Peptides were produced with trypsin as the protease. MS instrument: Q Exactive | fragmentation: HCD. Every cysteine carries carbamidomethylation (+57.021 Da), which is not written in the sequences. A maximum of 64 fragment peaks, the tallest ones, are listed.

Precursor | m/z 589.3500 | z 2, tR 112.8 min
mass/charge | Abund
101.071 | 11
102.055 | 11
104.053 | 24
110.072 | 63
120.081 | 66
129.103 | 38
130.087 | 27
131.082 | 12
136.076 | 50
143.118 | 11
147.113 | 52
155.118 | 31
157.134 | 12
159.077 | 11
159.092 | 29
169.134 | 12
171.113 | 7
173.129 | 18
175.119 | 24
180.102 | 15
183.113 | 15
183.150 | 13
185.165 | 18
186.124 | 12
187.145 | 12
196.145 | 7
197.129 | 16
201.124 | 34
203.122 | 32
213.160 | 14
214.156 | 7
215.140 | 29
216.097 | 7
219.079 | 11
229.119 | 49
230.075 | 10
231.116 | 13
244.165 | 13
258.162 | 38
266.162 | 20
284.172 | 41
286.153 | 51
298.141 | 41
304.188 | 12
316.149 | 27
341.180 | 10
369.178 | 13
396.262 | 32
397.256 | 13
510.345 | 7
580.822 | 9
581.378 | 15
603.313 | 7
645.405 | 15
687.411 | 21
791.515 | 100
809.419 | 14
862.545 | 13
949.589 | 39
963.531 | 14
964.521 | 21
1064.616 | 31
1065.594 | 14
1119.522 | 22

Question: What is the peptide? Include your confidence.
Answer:
1. IDSAPLALLHK, 0.99

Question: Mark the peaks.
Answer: 110.072 is imm(H), 129.103 is y1-H2O, 130.087 is y1-NH3, 131.082 is internal SA-CO, 147.113 is y1, 159.077 is internal SA, 201.124 is a2, 229.119 is b2, 266.162 is y2-H2O, 284.172 is y2, 298.141 is b3-H2O, 316.149 is b3, 369.178 is b4-H2O, 396.262 is y7^2, 397.256 is y3, 510.345 is y4, 581.378 is y5, 645.405 is internal PLALLH, 791.515 is y7, 862.545 is y8, 949.589 is y9, 1064.616 is y10

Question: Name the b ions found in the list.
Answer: b2 and b3.